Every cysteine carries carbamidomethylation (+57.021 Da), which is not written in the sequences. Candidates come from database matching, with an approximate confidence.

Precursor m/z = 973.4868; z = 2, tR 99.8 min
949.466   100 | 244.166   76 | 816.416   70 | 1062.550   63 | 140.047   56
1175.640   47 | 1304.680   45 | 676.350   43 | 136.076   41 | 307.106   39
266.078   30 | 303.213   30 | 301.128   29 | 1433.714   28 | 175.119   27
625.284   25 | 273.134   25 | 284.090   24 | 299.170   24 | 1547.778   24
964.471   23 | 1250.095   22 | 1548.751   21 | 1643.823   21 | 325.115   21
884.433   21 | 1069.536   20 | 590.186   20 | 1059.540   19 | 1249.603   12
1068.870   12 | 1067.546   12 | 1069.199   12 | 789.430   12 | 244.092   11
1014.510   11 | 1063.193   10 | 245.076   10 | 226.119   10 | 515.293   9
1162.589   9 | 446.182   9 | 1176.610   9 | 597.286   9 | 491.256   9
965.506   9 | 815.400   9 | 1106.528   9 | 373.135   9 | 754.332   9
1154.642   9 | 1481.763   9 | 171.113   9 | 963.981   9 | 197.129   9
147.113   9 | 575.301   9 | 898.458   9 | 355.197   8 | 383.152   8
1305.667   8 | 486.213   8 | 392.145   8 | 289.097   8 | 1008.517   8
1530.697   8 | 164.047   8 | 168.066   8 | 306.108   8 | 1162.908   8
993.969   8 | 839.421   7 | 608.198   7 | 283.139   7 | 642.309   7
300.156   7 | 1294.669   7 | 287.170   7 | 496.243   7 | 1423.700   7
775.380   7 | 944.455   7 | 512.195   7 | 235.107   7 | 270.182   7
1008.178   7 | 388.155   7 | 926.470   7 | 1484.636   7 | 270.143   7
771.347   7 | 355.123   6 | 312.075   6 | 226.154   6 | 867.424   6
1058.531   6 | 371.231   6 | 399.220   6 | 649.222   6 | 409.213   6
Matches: {"VGIENEELICITTTEPK": "90%"}
Mods: only the fixed ones; Molecular formula: C83H140N20O31S; Calculated monoisotopic mass: 1944.9714 Da; Intensity explained: 38%; Backbone bonds with an ion: 12 of 16; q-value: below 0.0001; Protein match: ADF-H domain-containing protein (NEMVEDRAFT_v1g181605, A7RT59); Location: 30-46; Taxon: Nematostella vectensis
Matched peaks: 147.113 [y1], 226.154 [y2-H2O], 244.166 [y2], 270.182 [b3], 300.156 [int. GIE], 355.123 [int. ENE-H2O], 355.197 [y3-H2O], 371.231 [a4], 373.135 [int. ENE], 399.220 [b4], 496.243 [b5-NH3], 575.301 [y5], 625.284 [b6-NH3], 642.309 [b6], 676.350 [y6], 754.332 [b7-NH3], 771.347 [b7], 789.430 [y7], 867.424 [b8-NH3], 884.433 [b8], 949.466 [y8], 964.471 [p-H2O++], 1062.550 [y9], 1175.640 [y10], 1304.680 [y11], 1433.714 [y12], 1547.778 [y13]

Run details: The sample under study is from Nematostella vectensis. The protease used was trypsin. Instrument: Q Exactive (fragmentation by HCD).